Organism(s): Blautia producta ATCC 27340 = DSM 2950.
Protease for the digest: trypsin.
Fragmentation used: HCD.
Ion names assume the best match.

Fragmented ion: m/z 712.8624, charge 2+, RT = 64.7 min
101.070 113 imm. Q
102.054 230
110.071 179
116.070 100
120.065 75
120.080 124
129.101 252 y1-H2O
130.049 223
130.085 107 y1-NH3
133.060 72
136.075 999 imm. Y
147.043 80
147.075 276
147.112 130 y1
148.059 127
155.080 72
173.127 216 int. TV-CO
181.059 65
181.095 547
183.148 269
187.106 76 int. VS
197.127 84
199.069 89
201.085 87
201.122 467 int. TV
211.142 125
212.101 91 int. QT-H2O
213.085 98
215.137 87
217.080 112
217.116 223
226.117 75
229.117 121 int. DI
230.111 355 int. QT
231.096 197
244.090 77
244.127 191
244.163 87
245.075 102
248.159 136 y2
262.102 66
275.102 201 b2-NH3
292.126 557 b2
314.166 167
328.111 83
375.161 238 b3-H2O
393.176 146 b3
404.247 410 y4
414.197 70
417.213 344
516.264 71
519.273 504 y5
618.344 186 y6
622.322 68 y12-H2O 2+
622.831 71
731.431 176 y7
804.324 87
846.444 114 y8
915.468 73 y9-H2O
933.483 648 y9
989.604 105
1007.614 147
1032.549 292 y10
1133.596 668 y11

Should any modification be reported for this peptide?
Yes, modified as follows: deamidation on N9.

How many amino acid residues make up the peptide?
Peptide length = 13 residues.

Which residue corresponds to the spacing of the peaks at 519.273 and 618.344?
Observed difference: 99.071. Matching residue: valine (V). Residue mass: 99.068.

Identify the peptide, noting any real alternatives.
YQTVSDIVN(+0.98)GVTK
Posterior probability: 0.99

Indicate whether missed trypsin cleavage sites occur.
None present.

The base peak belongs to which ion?
m/z 136.075: imm. Y, the immonium ion of tyrosine.

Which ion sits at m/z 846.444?
At m/z 846.444: y8, corresponding to the last 8 residues (DIVNGVTK), charge 1+.